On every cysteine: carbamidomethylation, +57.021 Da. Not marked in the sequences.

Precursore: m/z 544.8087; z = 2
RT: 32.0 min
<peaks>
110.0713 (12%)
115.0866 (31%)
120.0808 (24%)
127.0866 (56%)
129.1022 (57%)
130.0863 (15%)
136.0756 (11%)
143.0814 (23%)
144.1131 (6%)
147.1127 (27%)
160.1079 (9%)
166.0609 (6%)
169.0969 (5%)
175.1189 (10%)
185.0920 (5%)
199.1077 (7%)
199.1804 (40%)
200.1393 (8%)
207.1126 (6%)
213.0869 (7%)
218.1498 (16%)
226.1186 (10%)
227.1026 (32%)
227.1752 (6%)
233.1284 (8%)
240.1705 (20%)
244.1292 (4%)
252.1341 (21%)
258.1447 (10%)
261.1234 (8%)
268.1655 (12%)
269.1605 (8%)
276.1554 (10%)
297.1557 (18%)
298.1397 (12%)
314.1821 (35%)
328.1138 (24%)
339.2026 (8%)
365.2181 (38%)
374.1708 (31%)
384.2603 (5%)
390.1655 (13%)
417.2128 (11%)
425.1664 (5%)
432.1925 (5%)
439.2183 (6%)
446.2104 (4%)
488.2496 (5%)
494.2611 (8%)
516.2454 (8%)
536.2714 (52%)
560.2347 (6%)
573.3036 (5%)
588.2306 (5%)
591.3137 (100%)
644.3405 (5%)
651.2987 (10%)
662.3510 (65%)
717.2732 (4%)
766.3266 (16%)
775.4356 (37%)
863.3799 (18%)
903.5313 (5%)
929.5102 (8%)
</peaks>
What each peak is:
imm(F) 120.0808
y1-H2O 129.1022
y1-NH3 130.0863
y1 147.1127
y2-H2O 200.1393
y2 218.1498
b3-NH3 297.1557
internal-APE 298.1397
b3 314.1821
y3 365.2181
internal-PEF 374.1708
internal-AKLA 384.2603
y4 494.2611
y5-H2O 573.3036
y5 591.3137
y6-H2O 644.3405
y6 662.3510
y7 775.4356
y8 903.5313
Putative peptide: [+43.0058]-AAKLAPEFAK [98%]
Mods: carbamylation on the N-terminus; Molecular formula: C50H81N13O14; Theoretical neutral mass: 1087.6026 Da; Explained intensity: 46%; Protein: Peroxiredoxin-6 (PRDX6, P30041); Taxon: Homo sapiens; Neutral mass: 1087.603 Da; Residues whose order the peaks leave open: A1-A2

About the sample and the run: Sampled organism(s): Homo sapiens. Experimental condition: clinical group: histologically normal; time: adult; material: platelets; extract: SDS-PAGE gel protein fractionation; method: gel fractionation, LTQ Orbitrap Velos; fraction: 14. Enzymatic digestion was performed using trypsin. Fragmented using HCD.